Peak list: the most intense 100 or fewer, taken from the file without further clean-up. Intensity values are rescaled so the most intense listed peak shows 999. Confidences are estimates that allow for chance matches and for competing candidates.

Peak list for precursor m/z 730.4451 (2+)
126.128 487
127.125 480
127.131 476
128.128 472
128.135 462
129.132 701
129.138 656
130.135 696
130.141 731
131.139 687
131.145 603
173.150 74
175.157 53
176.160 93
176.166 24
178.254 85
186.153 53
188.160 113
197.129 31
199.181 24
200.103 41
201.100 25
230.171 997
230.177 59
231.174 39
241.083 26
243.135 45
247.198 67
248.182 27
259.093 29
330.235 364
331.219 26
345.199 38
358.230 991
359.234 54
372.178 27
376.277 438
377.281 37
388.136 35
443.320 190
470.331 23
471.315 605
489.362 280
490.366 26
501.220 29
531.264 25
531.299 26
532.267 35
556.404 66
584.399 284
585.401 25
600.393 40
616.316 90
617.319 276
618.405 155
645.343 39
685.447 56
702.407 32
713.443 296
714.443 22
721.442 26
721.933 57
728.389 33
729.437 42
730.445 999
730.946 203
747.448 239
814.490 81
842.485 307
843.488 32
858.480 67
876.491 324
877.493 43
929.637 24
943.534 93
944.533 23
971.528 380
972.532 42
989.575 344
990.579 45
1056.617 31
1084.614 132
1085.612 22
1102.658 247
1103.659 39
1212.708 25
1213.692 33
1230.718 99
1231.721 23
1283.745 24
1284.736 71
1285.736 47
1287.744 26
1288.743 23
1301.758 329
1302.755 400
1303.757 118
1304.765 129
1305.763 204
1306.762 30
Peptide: (tmt)-QIIEEELK(tmt) (0.99)
PTMs: a TMT 6/10/11-plex tag on the N-terminus and a TMT 6/10/11-plex tag on K8
Calculated monoisotopic mass: 1458.8699 Da
Bond coverage: 7 of 7
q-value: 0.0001
From protein: Phosphoesterase RecJ domain protein (Dhaf_3674, B8FR04)
Stretches of unproven order: none
Annotation: parent++ 730.445, cleaved tag 230.171, b1 358.230, reporter ion 130.141, reporter ion 129.132, reporter ion 130.135, reporter ion 131.139, reporter ion 129.138, b2 471.315, reporter ion 131.145, reporter ion 126.128, reporter ion 127.125, reporter ion 127.131, reporter ion 128.128, reporter ion 128.135, y1 376.277, b6 971.528, a1 330.235, y6 989.575, y5 876.491, b5 842.485, b4 713.443, b3 584.399, y2 489.362, y7 1102.658, y4 747.448, parent++ 13C 730.946, a2 443.320, y3 618.405, b7 1084.614, a6 943.534, a5 814.490, y5-H2O 858.480, a3 556.404, parent-NH3++ 721.933, a4 685.447, b1 13C 359.234, int(IE) 243.135, y6 13C 990.579, y5 13C 877.493, b6 13C 972.532, y4-H2O 729.437, y3-H2O 600.393, cleaved tag 13C 231.174, y7 13C 1103.659, y1 13C 377.281, int(EEE) 388.136, b5 13C 843.488, a7 1056.617, int(EE) 259.093, int(IEEE) 501.220, int(IEE) 372.178, y2 13C 490.366, int(EE-H2O) 241.083, parent-H2O++ 721.442, b3 13C 585.401, a6 13C 944.533, b4 13C 714.443, b7 13C 1085.612

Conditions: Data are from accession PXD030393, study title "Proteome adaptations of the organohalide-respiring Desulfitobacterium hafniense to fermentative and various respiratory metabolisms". Sample source (organism): Desulfitobacterium hafniense DCB-2. Conditions of this sample: strain: DCB-2; material: cells; extract: OFF-Gel peptide fraction; fraction: 01. Proteins were proteolysed with trypsin. Mass spectrometer: Orbitrap Fusion Lumos. Fragmentation method: HCD.